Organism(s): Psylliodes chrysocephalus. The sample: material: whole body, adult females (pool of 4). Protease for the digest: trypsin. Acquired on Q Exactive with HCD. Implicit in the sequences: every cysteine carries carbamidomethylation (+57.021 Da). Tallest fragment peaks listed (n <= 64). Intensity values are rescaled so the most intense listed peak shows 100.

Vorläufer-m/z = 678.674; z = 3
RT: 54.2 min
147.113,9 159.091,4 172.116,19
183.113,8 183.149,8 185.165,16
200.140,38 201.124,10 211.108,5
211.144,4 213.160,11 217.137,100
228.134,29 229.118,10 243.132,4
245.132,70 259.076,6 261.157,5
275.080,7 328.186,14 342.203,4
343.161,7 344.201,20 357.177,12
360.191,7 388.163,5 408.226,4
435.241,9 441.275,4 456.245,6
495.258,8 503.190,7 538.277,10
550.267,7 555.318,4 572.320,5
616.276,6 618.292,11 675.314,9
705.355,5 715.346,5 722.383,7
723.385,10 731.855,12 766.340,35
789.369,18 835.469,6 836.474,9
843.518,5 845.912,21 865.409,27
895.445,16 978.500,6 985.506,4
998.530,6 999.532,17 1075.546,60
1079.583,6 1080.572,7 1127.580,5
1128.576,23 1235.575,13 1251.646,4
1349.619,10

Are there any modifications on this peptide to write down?
No, there is none to report.

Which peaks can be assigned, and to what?
147.113 y1+ +K; 435.241 y3+ +CK; 550.267 y4+ +D; 766.340 y6+ +SE; 865.409 y7+ +V; 978.500 y8+ +I; 1075.546 y9+ +P; 538.277 y9++; 1235.575 y10+ +C; 618.292 y10++; 1349.619 y11+ +N; 675.314 y11++; 731.855 y12++ +L; 789.369 y13++ +D; 845.912 y14++ +L; 895.445 y15++ +V; 245.132 b2+ +ML; 344.201 b3+ +V; 1251.646 b11-NH3+; 217.137 a2+; 183.149 PI-CO internal; 185.165 LV-CO internal; 200.140 LN-CO internal; 201.124 LD-CO internal; 211.144 PI internal; 213.160 LV internal; 228.134 LN internal; 229.118 LD internal; 275.080 NC internal; 328.186 VLD internal; 342.203 LDL internal; 343.161 DLN internal; 388.163 LNC internal; 441.275 LVLD internal; 456.245 LDLN internal; 503.190 DLNC internal

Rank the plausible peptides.
MLVLDLNCPIVSEDCKK (confidence 0.99)

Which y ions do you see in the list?
y1, y3, y4, y6, y7, y8, y9, y10, y11, y12, y13, y14 and y15.

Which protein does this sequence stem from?
Innexin (PSYICH_LOCUS11364, A0A9P0CX72), residues 140 to 156.

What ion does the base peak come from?
m/z 217.137 corresponds to a2+, i.e. the first 2 residues (ML), charge 1+, minus CO.